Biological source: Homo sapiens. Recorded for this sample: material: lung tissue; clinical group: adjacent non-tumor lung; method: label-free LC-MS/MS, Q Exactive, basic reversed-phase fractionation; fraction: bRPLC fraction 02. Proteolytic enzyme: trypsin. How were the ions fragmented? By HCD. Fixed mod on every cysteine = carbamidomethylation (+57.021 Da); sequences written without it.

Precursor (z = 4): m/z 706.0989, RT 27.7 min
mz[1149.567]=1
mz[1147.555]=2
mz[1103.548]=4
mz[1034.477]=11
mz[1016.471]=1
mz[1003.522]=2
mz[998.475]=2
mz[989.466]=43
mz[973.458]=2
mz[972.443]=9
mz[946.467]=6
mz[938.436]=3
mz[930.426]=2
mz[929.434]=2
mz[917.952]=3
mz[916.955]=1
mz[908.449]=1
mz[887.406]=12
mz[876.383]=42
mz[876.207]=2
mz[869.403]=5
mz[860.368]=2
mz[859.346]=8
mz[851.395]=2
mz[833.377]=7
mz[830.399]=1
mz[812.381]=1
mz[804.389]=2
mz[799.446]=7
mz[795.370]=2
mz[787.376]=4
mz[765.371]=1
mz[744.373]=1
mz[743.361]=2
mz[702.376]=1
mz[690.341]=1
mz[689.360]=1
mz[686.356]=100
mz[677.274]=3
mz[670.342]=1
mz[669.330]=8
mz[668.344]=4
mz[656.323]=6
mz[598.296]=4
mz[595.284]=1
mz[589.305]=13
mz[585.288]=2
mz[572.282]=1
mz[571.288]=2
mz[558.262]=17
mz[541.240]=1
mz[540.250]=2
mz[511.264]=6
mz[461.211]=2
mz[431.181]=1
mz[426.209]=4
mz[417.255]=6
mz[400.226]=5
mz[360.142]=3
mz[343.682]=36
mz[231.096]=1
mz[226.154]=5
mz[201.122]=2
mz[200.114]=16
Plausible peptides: {"[Carbamyl]-RPVDSYDIPKTEEASSGFLPGDRNK": "confident"}
Molecular formula: C121H189N35O43; Theoretical neutral mass: 2820.3679 Da; Error: -0.5 ppm; Explained intensity: 79%; Taxon: Homo sapiens; Precursor neutral mass: 2820.366 Da; Residues the ladder does not order: P2-D4, Y6-D7, P9-K10, T11-E13, A14-S16, G21-D22, R23-K25
Peak assignments: b1 = 200.114 | PK internal = 226.154 | TE internal = 231.096 | y6 2+ = 343.682 | TEE internal = 360.142 | y7 2+ = 400.226 | y3 = 417.255 | PGDR internal = 426.209 | b4 = 511.264 | PGDRN internal = 540.250 | y5-H2O = 571.288 | y5-NH3 = 572.282 | PKTEE internal = 585.288 | y5 = 589.305 | b5 = 598.296 | y24 4+ = 656.323 | y6-H2O = 668.344 | y6-NH3 = 669.330 | PVDSYD internal = 677.274 | y6 = 686.356 | b13 2+ = 787.376 | y15-H2O 2+ = 795.370 | y7 = 799.446 | y15 2+ = 804.389 | b7-NH3 = 859.346 | b7 = 876.383 | y17-NH3 2+ = 908.449 | y17 2+ = 916.955 | b17-H2O 2+ = 929.434 | b17 2+ = 938.436 | b8-NH3 = 972.443 | b8 = 989.466 | y9 = 1003.522 | y20-H2O 2+ = 1103.548 | y21-NH3 2+ = 1147.555